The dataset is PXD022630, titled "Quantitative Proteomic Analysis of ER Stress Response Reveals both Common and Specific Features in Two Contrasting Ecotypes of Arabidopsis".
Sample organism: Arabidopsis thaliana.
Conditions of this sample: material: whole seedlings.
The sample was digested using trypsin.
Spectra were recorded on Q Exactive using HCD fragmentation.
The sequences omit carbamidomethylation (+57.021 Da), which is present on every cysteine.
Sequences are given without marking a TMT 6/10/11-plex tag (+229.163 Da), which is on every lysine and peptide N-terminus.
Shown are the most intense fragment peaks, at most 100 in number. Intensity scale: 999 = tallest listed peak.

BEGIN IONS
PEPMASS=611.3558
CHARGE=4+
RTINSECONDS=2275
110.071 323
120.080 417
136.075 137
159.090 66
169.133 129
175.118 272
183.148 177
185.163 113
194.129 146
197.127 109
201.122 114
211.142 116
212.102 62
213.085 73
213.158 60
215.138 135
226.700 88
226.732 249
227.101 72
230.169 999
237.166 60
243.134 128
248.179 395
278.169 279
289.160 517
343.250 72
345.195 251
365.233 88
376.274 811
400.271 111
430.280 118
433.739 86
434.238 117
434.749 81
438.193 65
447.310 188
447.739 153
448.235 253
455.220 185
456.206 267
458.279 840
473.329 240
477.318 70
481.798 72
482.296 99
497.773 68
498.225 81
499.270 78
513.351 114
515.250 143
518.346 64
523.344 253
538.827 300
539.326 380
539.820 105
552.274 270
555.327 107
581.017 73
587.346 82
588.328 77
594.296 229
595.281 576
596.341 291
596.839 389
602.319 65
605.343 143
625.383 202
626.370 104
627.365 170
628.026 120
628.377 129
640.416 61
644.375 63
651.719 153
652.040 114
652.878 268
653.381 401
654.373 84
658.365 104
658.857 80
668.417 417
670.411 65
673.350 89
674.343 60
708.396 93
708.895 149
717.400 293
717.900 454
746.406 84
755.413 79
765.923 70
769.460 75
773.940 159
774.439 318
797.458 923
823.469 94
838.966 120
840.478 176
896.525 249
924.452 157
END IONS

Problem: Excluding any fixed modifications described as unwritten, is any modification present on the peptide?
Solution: No reportable modification.

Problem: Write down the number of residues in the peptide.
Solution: A total of 15 residues.

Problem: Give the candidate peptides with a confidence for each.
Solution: DIPIEVLELDNKNDK (99%)

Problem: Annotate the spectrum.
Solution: tag ion (230.169); b1 (345.195); y1 (376.274); a2 (430.280); b2 (458.279); y4++ (481.798); y5++ (538.827); y5++ 13C (539.326); y5++ 13C2 (539.820); b3 (555.327); y6++ (596.341); y6++ 13C (596.839); y3 (605.343); a4 (640.416); y7-NH3++ (644.375); y7++ (652.878); y7++ 13C (653.381); b4 (668.417); y8-H2O++ (708.396); y8-NH3++ (708.895); y8++ (717.400); y8++ 13C (717.900); a5 (769.460); y9++ (773.940); b5 (797.458); y10++ (823.469); b6 (896.525)

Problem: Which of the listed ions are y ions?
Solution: y1, y3, y4, y5, y6, y7, y8, y9 and y10.

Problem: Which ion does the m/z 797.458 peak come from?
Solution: The peak at m/z 797.458 is the ion b5, which here means the first 5 residues (DIPIE), charge 1+.

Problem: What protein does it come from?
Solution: Eukaryotic translation initiation factor 3 subunit B (TIF3B1, Q9C5Z1), residues 448 to 462 (other genes whose proteins hold it: 4).